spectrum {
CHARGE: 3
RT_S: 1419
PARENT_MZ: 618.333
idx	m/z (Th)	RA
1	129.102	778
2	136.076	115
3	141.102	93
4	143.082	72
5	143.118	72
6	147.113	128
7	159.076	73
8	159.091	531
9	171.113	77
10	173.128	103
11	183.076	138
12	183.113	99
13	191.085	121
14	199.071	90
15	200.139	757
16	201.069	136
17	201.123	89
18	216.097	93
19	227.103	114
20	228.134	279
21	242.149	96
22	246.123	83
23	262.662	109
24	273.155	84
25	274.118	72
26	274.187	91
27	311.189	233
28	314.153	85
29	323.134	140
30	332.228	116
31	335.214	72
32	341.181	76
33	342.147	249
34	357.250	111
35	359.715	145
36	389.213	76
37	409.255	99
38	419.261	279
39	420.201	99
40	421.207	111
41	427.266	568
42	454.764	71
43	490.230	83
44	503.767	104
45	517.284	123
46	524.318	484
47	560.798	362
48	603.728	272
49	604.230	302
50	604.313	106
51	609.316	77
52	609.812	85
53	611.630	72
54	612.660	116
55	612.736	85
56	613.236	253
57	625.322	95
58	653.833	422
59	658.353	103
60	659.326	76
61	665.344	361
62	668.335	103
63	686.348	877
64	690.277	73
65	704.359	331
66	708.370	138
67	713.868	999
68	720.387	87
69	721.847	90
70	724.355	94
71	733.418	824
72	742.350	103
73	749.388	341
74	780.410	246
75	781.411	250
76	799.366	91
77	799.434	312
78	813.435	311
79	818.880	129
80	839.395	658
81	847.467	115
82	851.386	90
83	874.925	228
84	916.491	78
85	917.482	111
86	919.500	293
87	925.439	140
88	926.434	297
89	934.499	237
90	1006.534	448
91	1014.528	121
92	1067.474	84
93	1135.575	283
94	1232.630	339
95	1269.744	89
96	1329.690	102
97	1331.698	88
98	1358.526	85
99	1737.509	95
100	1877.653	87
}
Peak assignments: y(1) at 147.113, y(3) at 332.228, y(4) at 419.261, y(7) at 733.418, y(8) at 919.500, y(9) at 1006.534, y(9)^2+ at 503.767, y(10) at 1135.575, y(11) at 1232.630, y(12) at 1329.690, y(12)^2+ at 665.344, y(13)^2+ at 713.868, y(14)^2+ at 749.388, y(15)^2+ at 813.435, b(2) at 228.134, b(4) at 427.266, b(5) at 524.318, b(5)^2+ at 262.662, b(6)^2+ at 311.189, b(7)^2+ at 359.715, b(8) at 847.467, b(9) at 934.499, b(10)^2+ at 560.798, b(12)^2+ at 668.335, y(1)-H2O at 129.102, b(4)-H2O at 409.255, b(9)-H2O at 916.491, b(9)-NH3 at 917.482, b(12)-H2O^2+ at 659.326, a(2) at 200.139, prec-NH3^3+ at 612.660, TV-CO internal at 173.128, TV-H2O internal at 183.113, TV internal at 201.123, NT internal at 216.097, PE internal at 227.103, SW-CO internal at 246.123, SGK internal at 273.155, SW internal at 274.118, PPPE internal at 421.207, Imm-W at 159.091
Match: NLKAPPPESWNTVSGKK (confidence 99%)
Mods: none
Molecular formula: C83H133N23O25
Calculated monoisotopic mass: 1851.9843 Da
Intensity explained: 55%
Backbone bonds with an ion: 13 of 16
Protein: OTU domain-containing protein 4 (OTUD4, Q01804)
Residues: 328-344
Order not fixed by the main ion series: N1-L2, N11-T12, G15-K16

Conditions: Sample: Homo sapiens. SILAC-labelled A549 cells stimulated with TNF-alpha; tryptic digests enriched for phosphopeptides (TiO2) or diGly peptides (anti-K-GG, SCX fractions); FLAG-TNF receptor complex pull-downs separated by SDS-PAGE with in-gel digestion; LC-MS/MS on Q Exactive. Recorded for this sample: strain: A549; material: cells; treatment: TNF-alpha; extract: FLAG-TNF receptor complex pull-down, in-gel digestion; method: SILAC labelling; fraction: 2. Protein digestion was performed with trypsin. Fragmented using HCD.